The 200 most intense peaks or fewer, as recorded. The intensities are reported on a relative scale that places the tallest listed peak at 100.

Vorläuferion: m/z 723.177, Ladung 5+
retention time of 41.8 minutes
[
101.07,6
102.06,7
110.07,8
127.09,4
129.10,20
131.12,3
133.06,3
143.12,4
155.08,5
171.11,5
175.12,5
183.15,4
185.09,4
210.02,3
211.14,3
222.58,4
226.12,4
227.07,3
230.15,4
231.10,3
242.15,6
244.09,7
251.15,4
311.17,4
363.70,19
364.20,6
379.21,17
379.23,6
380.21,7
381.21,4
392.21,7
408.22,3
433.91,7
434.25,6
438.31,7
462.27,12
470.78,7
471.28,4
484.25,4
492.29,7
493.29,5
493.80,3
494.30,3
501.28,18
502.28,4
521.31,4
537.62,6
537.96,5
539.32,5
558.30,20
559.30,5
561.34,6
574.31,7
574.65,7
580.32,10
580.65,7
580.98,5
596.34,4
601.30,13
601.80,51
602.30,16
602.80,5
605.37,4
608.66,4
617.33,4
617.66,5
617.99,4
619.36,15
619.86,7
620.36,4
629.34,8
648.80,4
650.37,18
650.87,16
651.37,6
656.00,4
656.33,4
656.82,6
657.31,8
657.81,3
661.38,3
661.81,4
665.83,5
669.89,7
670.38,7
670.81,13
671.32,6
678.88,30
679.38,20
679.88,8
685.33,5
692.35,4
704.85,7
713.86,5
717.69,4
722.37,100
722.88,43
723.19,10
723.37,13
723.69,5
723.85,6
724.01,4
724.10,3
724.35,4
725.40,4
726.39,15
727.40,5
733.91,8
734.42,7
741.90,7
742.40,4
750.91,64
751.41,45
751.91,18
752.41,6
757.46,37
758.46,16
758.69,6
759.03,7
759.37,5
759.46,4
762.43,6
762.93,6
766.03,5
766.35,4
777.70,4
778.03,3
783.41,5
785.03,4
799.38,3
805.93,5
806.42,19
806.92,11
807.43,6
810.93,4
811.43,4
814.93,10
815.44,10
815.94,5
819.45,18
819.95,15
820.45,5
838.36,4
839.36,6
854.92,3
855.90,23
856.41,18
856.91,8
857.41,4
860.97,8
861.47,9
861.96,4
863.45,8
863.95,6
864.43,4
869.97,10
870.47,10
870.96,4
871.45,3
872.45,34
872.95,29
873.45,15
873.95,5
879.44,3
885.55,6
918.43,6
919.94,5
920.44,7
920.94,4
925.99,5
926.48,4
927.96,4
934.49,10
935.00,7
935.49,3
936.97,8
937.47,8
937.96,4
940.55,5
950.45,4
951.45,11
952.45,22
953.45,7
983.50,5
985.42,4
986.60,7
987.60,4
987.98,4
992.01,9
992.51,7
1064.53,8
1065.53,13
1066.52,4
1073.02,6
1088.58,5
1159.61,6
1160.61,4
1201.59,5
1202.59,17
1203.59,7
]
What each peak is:
101.07,imm(Q)
102.06,imm(E)
127.09,internal GP-CO
155.08,internal GP
175.12,y_1+
185.09,internal PS
211.14,b_4-NH3++
230.15,internal TK
231.10,internal TE
244.09,internal DQ
379.23,y_7++
433.91,y_12+++
434.25,y_12+++ isotope
438.31,b_4+
462.27,y_4+
470.78,b_9++
471.28,b_9++ isotope
561.34,y_5+
580.32,b_17+++
580.65,b_17+++ isotope
580.98,b_17+++ 2nd isotope
619.36,b_12++
619.86,b_12++ isotope
620.36,b_12++ 2nd isotope
650.37,y_12++
650.87,y_12++ isotope
651.37,y_12++ 2nd isotope
661.38,b_13-NH3++
669.89,b_13++
670.38,b_13++ isotope
678.88,y_13++
679.38,y_13++ isotope
679.88,y_13++ 2nd isotope
725.40,b_14-NH3++
733.91,b_14++
734.42,b_14++ isotope
741.90,y_15-H2O++
742.40,y_15-H2O++ isotope
750.91,y_15++
751.41,y_15++ isotope
751.91,y_15++ 2nd isotope
752.41,y_15++ 3rd isotope
757.46,y_7+
758.46,y_7+ isotope
762.43,b_15++
762.93,b_15++ isotope
805.93,y_16-H2O++
806.42,y_16-NH3++
806.92,y_16-NH3++ isotope
807.43,y_16-NH3++ 2nd isotope
810.93,b_16-NH3++
811.43,b_16-NH3++ isotope
814.93,y_16++
815.44,y_16++ isotope
815.94,y_16++ 2nd isotope
819.45,b_16++
819.95,b_16++ isotope
820.45,b_16++ 2nd isotope
860.97,b_17-H2O++
861.47,b_17-H2O++ isotope
869.97,b_17++
870.47,b_17++ isotope
870.96,b_17++ 2nd isotope
872.45,y_17++
872.95,y_17++ isotope
873.45,y_17++ 2nd isotope
873.95,y_17++ 3rd isotope
885.55,y_8+
927.96,y_18-H2O++
934.49,b_18++
935.00,b_18++ isotope
936.97,y_18++
937.47,y_18++ isotope
940.55,b_9+
983.50,b_19-NH3++
986.60,y_9+
987.60,y_9+ isotope
992.01,b_19++
992.51,b_19++ isotope
1073.02,y_21++
Peptide matches:
#1 KPLVTGSKEPSITQGNTEDQGSGPSETKPVVSISR at M+1: 90%
Mods: none | Cleavages seen: 19 of 34 | Protein: Conserved oligomeric Golgi complex subunit 2 (COG2, Q14746) | Position in protein: 476-510 | Observed mass: 3610.849 Da (M+1 peak) | Order taken from the database: K1-V4, T5-E9, P10-I12, G21-S22, P24-E26, P29-V30, S32-S34

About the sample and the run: Sample organism: Homo sapiens. The sample: material: kidney tissue; method: LC-MS/MS, Q Exactive HF. The protein sample was treated with trypsin for digestion. Peptide fragmentation: HCD.